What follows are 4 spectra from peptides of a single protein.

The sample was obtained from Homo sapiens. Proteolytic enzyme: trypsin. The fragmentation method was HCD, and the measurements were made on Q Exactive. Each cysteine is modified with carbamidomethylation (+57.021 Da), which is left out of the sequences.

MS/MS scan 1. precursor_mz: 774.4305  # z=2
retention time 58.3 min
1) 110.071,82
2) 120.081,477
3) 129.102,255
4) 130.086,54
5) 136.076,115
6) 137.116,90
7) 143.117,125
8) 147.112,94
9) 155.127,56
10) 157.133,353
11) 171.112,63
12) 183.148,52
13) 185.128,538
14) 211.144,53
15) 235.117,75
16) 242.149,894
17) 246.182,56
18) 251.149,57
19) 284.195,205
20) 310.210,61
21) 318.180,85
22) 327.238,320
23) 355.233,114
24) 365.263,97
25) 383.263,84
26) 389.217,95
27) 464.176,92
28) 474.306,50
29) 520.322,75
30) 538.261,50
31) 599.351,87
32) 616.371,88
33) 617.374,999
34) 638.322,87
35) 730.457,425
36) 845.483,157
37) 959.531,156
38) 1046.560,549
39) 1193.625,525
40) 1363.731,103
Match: ALGLFSNDIPHVVR[Label:13C(6)15N(4)]
Estimated confidence: firm
Ion assignments: 284.195 [y2], 383.263 [y3], 520.322 [y4], 617.374 [y5], 730.457 [y6], 845.483 [y7], 959.531 [y8], 1046.560 [y9], 1193.625 [y10], 185.128 [b2], 242.149 [b3], 355.233 [b4], 1363.731 [b13], 157.133 [a2], 327.238 [a4], 143.117 [internal-LG-CO], 171.112 [internal-LG], 183.148 [internal-IP-CO], 211.144 [internal-IP], 235.117 [internal-PH], 318.180 [internal-GLF], 464.176 [internal-FSND], 110.071 [imm(H)], 120.081 [imm(F)]

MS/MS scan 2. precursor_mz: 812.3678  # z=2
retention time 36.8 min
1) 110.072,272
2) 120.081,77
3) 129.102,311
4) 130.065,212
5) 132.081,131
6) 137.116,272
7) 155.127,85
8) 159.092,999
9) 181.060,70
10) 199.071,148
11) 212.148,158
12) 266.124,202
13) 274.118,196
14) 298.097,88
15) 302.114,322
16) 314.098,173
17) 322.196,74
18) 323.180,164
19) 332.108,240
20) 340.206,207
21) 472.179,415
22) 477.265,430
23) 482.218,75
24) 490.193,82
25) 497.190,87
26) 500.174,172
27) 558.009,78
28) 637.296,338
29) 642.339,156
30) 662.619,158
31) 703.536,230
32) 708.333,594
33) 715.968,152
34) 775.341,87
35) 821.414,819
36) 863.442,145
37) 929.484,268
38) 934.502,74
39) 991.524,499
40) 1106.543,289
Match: ESDWDGIIACHQGK[Label:13C(6)15N(2)]
Estimated confidence: firm
Ion assignments: 155.127 [y1], 212.148 [y2], 340.206 [y3], 477.265 [y4], 637.296 [y5], 708.333 [y6], 821.414 [y7], 934.502 [y8], 991.524 [y9], 1106.543 [y10], 332.108 [b3], 137.116 [y1-H2O], 322.196 [y3-H2O], 323.180 [y3-NH3], 199.071 [b2-H2O], 314.098 [b3-H2O], 500.174 [b4-H2O], 266.124 [internal-HQ], 274.118 [internal-DW-CO], 298.097 [internal-CH], 302.114 [internal-DW], 482.218 [internal-IACH], 497.190 [internal-ACHQ], 110.072 [imm(H)], 159.092 [imm(W)]

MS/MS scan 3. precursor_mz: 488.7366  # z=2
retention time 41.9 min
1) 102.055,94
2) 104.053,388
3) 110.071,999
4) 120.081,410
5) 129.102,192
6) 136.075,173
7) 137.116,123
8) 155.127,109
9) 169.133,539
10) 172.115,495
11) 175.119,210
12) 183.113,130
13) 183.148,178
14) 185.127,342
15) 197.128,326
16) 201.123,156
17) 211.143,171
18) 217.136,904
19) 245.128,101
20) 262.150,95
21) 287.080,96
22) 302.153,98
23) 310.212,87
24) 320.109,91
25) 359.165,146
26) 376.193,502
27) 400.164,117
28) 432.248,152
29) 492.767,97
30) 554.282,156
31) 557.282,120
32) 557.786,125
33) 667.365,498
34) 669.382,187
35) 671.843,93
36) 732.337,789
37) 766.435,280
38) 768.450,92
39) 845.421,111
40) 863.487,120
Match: MIGMMLDR[Label:13C(6)15N(4)]
Estimated confidence: firm
Ion assignments: 185.127 [y1], 732.337 [y6], 845.421 [y7], 245.128 [b2], 302.153 [b3], 217.136 [a2], 320.109 [internal-GMM], 104.053 [imm(M)]

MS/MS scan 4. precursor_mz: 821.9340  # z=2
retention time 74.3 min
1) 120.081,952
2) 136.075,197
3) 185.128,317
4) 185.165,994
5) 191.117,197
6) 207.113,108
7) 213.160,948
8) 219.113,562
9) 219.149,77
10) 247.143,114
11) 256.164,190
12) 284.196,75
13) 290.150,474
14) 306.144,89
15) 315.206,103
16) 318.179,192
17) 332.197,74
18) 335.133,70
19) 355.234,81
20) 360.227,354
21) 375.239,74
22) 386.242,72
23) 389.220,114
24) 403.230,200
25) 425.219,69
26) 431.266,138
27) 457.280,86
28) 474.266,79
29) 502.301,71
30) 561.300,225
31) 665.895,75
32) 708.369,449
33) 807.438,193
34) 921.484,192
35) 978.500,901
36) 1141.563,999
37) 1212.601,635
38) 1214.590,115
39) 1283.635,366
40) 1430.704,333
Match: LVFAAYGNVFSAFAR[Label:13C(6)15N(4)]
Estimated confidence: firm
Ion assignments: 185.128 [y1], 256.164 [y2], 403.230 [y3], 474.266 [y4], 561.300 [y5], 708.369 [y6], 807.438 [y7], 921.484 [y8], 978.500 [y9], 1141.563 [y10], 1212.601 [y11], 1283.635 [y12], 1430.704 [y13], 213.160 [b2], 360.227 [b3], 431.266 [b4], 502.301 [b5], 185.165 [a2], 191.117 [internal-FA-CO], 219.113 [internal-FA], 219.149 [internal-VF-CO], 247.143 [internal-VF], 290.150 [internal-FAA], 306.144 [internal-AAY], 318.179 [internal-VFA], 335.133 [internal-YGN], 389.220 [internal-VFAA], 120.081 [imm(F)], 136.075 [imm(Y)]

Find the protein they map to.
WD repeat-containing protein 36 (WDR36, Q8NI36).

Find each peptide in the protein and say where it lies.
ALGLFSNDIPHVVR (19-32), LVFAAYGNVFSAFAR (80-94), ESDWDGIIACHQGK (398-411), MIGMMLDR (823-830).

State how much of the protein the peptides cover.
51 of 895 residues (6%).